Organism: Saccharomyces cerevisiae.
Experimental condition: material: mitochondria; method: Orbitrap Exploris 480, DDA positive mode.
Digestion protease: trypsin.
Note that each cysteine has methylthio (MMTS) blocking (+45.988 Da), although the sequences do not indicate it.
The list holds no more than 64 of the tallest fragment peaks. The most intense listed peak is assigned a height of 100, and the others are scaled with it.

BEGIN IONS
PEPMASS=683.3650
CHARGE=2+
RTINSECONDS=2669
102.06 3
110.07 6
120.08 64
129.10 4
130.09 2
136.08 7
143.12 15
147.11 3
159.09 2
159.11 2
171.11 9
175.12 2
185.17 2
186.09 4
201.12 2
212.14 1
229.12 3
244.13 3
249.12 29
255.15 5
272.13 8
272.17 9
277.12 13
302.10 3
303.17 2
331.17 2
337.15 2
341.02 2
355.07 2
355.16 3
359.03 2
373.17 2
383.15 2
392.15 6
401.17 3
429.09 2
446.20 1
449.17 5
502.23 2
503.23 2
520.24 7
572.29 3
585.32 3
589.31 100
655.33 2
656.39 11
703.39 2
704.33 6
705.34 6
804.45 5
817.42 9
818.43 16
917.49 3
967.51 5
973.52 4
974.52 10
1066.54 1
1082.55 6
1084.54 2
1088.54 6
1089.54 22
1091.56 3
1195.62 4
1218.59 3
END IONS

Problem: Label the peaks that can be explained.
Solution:
102.06  imm. E
129.10  y1-18
130.09  y1-17
136.08  imm. Y
143.12  a2
147.11  y1
171.11  b2
589.31  y10-18(2+)
703.39  y6
804.45  y7
967.51  y8
1082.55  y9
1088.54  b10-18
1195.62  y10

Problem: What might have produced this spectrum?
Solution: AVLDYTNSEIIK, probability 99%

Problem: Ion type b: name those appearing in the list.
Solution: b2.

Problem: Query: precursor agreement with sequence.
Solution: m/z calculated: 683.3666. Resulting error: -2.4 ppm.